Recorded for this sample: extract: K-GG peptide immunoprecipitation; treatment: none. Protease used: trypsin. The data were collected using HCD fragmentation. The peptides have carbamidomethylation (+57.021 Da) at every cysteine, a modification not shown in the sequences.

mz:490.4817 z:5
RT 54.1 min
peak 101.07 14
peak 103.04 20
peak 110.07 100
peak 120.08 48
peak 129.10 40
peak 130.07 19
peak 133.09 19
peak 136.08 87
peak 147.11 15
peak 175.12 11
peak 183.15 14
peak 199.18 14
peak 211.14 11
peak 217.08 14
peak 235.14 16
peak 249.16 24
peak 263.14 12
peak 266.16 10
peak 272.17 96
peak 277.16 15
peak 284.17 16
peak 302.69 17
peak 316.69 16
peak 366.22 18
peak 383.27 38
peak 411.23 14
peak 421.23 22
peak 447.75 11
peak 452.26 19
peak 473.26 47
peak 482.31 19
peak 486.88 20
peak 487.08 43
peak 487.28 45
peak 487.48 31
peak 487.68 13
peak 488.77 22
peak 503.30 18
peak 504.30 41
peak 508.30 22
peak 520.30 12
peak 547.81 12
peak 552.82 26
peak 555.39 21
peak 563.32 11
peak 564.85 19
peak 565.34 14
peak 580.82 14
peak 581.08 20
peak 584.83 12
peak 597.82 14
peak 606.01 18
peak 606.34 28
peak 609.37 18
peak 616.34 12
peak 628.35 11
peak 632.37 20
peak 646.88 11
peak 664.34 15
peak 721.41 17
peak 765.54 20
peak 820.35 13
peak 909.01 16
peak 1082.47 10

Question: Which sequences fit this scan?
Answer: {"LQRPHVYLPIHLYGQLVHHK": "confident, 99%"}

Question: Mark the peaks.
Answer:
| m/z | ion |
|---|---|
| 101.07 | Q immonium |
| 110.07 | H immonium |
| 129.10 | y1-H2O |
| 136.08 | Y immonium |
| 147.11 | y1 |
| 183.15 | int(LP-CO) |
| 211.14 | int(LP) |
| 235.14 | int(VY-CO) |
| 249.16 | int(YL-CO) |
| 263.14 | int(VY) |
| 266.16 | y2-H2O |
| 277.16 | int(YL) |
| 284.17 | y2 |
| 316.69 | b5^2+ |
| 366.22 | b6^2+ |
| 411.23 | y10^3+ |
| 421.23 | y3 |
| 447.75 | b7^2+ |
| 452.26 | b11^3+ |
| 486.88 | precursor-H2O^5+ |
| 487.08 | precursor-NH3^5+ |
| 487.28 | int(LVHH) |
| 504.30 | b8^2+ |
| 520.30 | y4 |
| 547.81 | y9^2+ |
| 552.82 | b9^2+ |
| 563.32 | b14^3+ |
| 606.01 | b15^3+ |
| 606.34 | y15^3+ |
| 609.37 | b10^2+ |
| 616.34 | y10^2+ |
| 632.37 | b5 |
| 721.41 | y12^2+ |
| 909.01 | y15^2+ |